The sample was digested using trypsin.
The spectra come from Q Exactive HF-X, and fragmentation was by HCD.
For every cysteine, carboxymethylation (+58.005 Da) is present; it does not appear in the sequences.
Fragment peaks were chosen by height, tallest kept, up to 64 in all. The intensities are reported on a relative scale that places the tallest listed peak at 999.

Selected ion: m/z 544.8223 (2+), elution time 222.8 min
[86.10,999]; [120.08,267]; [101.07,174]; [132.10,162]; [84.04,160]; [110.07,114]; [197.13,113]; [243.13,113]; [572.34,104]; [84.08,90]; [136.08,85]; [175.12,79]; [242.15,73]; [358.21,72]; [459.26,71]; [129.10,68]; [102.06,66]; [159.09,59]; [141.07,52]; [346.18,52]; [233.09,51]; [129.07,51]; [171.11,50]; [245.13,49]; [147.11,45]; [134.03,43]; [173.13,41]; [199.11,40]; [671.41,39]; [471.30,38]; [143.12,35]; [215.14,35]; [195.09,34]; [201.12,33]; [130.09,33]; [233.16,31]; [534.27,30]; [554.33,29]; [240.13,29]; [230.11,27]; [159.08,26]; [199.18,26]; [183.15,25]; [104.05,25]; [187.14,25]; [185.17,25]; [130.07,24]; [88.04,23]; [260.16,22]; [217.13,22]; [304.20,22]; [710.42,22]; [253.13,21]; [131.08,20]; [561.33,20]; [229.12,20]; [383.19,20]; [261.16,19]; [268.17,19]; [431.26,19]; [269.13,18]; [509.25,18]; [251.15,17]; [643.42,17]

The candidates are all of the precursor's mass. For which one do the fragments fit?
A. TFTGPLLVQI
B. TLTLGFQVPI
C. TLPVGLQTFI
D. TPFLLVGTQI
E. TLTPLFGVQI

D, peptide TPFLLVGTQI. Series b and y, matched ions: 2 for A, 2 for B, 2 for C, 7 for D and 3 for E.

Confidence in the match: 99%
Ions assigned: Imm-Q-NH3 at 84.04 | Imm-L/I at 86.10 | Imm-Q at 101.07 | Imm-F at 120.08 | internal GT-CO at 131.08 | y1 at 132.10 | internal GT-H2O at 141.07 | internal GT at 159.08 | a2 at 171.11 | b2 at 199.11 | internal PF-CO at 217.13 | internal TQ at 230.11 | internal FL-CO at 233.16 | y2-H2O at 242.15 | y2-NH3 at 243.13 | internal PF at 245.13 | y2 at 260.16 | internal FL at 261.16 | b3 at 346.18 | internal PFL at 358.21 | b4 at 459.26 | internal PFLL at 471.30 | b5-H2O at 554.33 | b5 at 572.34 | a6 at 643.42 | b6 at 671.41 | b7-H2O at 710.42